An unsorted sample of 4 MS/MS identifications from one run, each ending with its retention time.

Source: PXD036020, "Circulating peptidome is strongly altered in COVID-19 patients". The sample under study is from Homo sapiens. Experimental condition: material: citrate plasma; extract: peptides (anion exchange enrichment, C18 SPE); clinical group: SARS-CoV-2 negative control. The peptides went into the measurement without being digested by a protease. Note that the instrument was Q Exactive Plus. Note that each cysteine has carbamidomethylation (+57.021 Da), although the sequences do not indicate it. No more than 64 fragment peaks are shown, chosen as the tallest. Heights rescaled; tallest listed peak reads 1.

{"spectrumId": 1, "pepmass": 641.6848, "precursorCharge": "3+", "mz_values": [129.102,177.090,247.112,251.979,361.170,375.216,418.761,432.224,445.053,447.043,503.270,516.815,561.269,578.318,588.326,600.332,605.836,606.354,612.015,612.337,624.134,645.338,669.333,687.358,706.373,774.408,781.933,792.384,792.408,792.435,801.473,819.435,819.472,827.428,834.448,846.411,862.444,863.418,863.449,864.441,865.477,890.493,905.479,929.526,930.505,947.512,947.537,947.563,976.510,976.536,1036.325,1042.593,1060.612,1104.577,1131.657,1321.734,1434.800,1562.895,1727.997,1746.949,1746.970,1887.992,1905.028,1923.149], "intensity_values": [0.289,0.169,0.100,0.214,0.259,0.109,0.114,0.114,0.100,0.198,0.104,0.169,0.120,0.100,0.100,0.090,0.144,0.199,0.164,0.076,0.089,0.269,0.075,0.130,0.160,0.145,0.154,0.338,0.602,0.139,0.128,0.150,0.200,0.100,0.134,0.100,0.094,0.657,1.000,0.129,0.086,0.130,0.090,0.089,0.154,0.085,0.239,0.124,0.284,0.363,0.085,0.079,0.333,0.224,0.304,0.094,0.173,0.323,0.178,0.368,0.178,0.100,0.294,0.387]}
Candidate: IKKGYTQQLAFRQPSSA
Conf.: 99%
Ion assignments:
- y2, 177.090
- y4, 361.170
- y6, 645.338
- y7, 792.408
- y8, 863.449
- y8++, 432.224
- y9, 976.510
- y10, 1104.577
- y16++, 905.479
- b7, 819.472
- b8, 947.537
- b9, 1060.612
- b10, 1131.657
- b12, 1434.800
- b13, 1562.895
- b13++, 781.933
- b15, 1746.970
- y8-NH3, 846.411
- b7-H2O, 801.473
- b8-H2O, 929.526
- b8-NH3, 930.505
- b9-H2O, 1042.593
- b15-NH3++, 865.477
- internal AFR, 375.216
- internal AFRQ, 503.270
Recorded at 9.4 min

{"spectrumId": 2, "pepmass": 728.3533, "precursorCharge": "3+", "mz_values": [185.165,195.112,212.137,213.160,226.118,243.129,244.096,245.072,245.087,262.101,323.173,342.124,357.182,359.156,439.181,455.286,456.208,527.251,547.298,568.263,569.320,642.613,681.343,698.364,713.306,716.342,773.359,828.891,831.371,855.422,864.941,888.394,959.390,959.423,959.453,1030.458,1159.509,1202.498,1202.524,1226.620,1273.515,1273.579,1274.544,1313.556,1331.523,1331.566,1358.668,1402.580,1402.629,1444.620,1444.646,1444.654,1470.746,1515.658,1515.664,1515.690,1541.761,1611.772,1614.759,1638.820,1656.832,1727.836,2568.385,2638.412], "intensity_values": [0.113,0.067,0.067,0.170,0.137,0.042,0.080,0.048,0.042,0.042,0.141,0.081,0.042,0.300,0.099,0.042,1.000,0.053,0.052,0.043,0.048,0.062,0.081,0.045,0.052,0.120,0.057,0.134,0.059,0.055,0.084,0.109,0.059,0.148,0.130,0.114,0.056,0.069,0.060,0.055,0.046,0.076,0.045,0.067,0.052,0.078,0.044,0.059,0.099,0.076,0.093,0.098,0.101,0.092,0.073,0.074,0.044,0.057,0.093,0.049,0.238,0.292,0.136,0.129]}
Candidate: LVIENEAGDERMLADAPPQD
Conf.: 90%
Ion assignments:
- y2, 262.101
- y3, 359.156
- y4, 456.208
- y5, 527.251
- y7, 713.306
- b2, 213.160
- b4, 455.286
- b5, 569.320
- b6, 698.364
- b11, 1226.620
- b13, 1470.746
- b14, 1541.761
- b15++, 828.891
- b16, 1727.836
- y2-H2O, 244.096
- y3-NH3, 342.124
- y4-NH3, 439.181
- b6-NH3, 681.343
- b16-H2O++, 855.422
- a2, 185.165
- internal PP, 195.112
- internal PQ, 226.118
- internal PPQ, 323.173
Recorded at 13.1 min

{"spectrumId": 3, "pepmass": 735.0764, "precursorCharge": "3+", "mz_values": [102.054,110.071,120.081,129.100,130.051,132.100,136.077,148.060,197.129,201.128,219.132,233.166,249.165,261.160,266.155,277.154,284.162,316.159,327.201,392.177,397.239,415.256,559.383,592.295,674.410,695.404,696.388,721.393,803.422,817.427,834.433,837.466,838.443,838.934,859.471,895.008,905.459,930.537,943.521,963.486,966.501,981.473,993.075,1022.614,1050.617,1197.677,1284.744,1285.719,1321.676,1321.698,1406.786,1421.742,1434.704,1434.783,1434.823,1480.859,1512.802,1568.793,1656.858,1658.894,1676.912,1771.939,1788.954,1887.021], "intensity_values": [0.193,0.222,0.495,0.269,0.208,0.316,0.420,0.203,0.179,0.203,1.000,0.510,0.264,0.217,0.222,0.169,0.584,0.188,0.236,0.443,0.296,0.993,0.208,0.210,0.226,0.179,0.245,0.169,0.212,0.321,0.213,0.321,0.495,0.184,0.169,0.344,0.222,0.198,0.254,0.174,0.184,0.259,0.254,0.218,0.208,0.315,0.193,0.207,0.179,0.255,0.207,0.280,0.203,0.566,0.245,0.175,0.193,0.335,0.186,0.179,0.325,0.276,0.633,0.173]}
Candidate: YLDLSFNQIARLPSGLPVSL
Conf.: 99%
Ion assignments:
- y1, 132.100
- y2, 219.132
- y4, 415.256
- b2, 277.154
- b3, 392.177
- b5, 592.295
- b8, 981.473
- b11, 1321.698
- b12, 1434.783
- b15++, 838.443
- b16, 1788.954
- b17++, 943.521
- y4-H2O, 397.239
- b16-NH3, 1771.939
- a12, 1406.786
- internal PVS, 284.162
- F immonium, 120.081
- Y immonium, 136.077
Recorded at 22.8 min

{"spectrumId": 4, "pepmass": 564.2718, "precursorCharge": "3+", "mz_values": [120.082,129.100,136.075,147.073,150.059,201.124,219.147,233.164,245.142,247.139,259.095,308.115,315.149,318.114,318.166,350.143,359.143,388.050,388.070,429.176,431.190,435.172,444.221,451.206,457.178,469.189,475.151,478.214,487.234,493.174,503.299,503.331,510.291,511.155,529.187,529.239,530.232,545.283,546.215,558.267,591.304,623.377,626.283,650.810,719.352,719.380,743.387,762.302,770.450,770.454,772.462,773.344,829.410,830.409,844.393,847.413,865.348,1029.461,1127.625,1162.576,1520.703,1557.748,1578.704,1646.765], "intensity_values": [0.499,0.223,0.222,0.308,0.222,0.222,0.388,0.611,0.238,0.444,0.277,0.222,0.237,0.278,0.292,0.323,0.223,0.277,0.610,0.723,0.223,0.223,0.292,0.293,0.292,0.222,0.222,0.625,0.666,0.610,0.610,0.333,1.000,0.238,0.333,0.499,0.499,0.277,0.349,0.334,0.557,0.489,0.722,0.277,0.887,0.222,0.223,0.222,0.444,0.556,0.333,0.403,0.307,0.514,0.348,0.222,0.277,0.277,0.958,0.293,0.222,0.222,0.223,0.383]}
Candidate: VADENPFAQGALKSED
Conf.: 99%
Ion assignments:
- y4, 478.214
- y5, 591.304
- y7, 719.352
- y8, 847.413
- y11, 1162.576
- y14, 1520.703
- b6, 626.283
- b7, 773.344
- b8, 844.393
- b10, 1029.461
- b15, 1557.748
- y8-H2O, 829.410
- prec-H2O+++, 558.267
- internal PFAQ, 444.221
- F immonium, 120.082
Recorded at 11.9 min